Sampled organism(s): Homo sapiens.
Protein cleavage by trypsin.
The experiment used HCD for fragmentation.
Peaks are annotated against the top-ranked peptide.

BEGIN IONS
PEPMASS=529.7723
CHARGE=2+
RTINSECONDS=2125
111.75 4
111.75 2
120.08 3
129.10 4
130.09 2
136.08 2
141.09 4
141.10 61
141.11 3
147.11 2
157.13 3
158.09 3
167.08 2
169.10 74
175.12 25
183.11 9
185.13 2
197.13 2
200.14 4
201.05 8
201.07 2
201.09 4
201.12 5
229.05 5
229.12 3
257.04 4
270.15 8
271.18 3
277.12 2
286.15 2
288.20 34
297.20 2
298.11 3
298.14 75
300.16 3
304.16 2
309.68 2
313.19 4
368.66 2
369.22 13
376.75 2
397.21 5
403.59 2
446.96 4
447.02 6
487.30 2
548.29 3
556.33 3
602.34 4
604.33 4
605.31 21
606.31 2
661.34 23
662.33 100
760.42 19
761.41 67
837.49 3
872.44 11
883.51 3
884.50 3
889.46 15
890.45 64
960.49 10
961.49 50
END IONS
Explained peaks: 175.12 [y1 +R], 288.20 [y2 +L], 548.29 [y4 +MQ(deam)], 605.31 [y5 +G], 662.33 [y6 +G], 761.41 [y7 +V], 890.45 [y8 +E], 961.49 [y9 +A], 169.10 [b2 +PA], 298.14 [b3 +E], 397.21 [b4 +V], 158.09 [y1-NH3], 271.18 [y2-NH3], 872.44 [y8-H2O], 141.10 [a2], 270.15 [a3], 369.22 [a4], 201.09 [internal-AE], 201.12 [internal-EV-CO], 229.12 [internal-EV], 300.16 [internal-AEV]
Call: PAEVGGMQ(deam)LR - very strong, 99%
Calculated monoisotopic mass: 1057.5226 Da
Bonds covered: 8 of 9
Protein: Deoxyuridine 5'-triphosphate nucleotidohydrolase, mitochondrial (DUT, P33316)
Precursor neutral mass: 1057.530 Da
Order not shown by the fragments: M7-Q8